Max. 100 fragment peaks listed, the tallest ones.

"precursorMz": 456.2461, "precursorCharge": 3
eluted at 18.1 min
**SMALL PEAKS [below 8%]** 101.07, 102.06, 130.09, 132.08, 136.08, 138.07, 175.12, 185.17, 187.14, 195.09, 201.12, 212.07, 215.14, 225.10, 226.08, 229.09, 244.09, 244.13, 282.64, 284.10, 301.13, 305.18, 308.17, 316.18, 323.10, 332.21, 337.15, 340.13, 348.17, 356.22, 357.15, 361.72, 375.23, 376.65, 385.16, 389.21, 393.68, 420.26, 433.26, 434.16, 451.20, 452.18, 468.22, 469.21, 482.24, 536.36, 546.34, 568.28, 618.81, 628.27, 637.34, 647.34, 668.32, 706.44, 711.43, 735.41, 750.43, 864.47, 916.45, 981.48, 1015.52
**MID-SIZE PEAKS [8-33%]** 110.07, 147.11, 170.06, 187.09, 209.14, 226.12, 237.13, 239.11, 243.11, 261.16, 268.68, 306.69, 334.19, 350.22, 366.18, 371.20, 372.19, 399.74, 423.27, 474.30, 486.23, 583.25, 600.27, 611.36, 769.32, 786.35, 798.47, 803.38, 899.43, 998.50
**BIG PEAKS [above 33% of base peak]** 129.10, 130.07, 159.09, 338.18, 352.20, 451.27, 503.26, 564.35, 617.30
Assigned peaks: Q immonium = 101.07; H immonium = 110.07; y1-18 = 129.10; y1-17 = 130.09; y1 = 147.11; W immonium = 159.09; a2 = 187.14; int HV-28 = 209.14; b2 = 215.14; int NN = 229.09; int HV = 237.13; int TH = 239.11; int NQ = 243.11; y2-17 = 244.13; y2 = 261.16; int WN = 301.13; b3-18 = 334.19; int THV = 338.18; int HVI = 350.22; b3 = 352.20; int NNQ = 357.15; y3-18 = 371.20; y3-17 = 372.19; y3 = 389.21; y6-17^2+ = 393.68; a4 = 423.27; b4-18 = 433.26; b4 = 451.27; y4-17 = 486.23; y4 = 503.26; b5-18 = 546.34; b5 = 564.35; y9-17^2+ = 568.28; y5-17 = 600.27; y5 = 617.30; y10-17^2+ = 618.81; b6 = 750.43; y6-17 = 786.35; y6 = 803.38; b7 = 864.47; y7-17 = 899.43; y7 = 916.45; y8-17 = 998.50; y8 = 1015.52
Possible peptides:
1) ITHVIWNNQNK (99%)
Mods: none
Formula: C61H95N19O17
Calculated monoisotopic mass: 1365.7153 Da
Protein: AMP-dependent synthetase/ligase domain-containing protein (SMACR_01764, A0A8S9A0U6)
Residues: 219-229
Measured neutral mass: 1365.716 Da
Specificity: one end was not made by the enzyme
Residues whose order the peaks leave open: I1-T2

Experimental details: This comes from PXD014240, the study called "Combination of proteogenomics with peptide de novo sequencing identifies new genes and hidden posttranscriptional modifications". Biological source: Sordaria macrospora. Sample details: strain: R19027 (wild type); genotype: wild type; genome: PRJNA391581; material: mycelium; time: 7 days; medium: BMM liquid medium; method: trypsin digestion, pH 8. Cleaved with trypsin.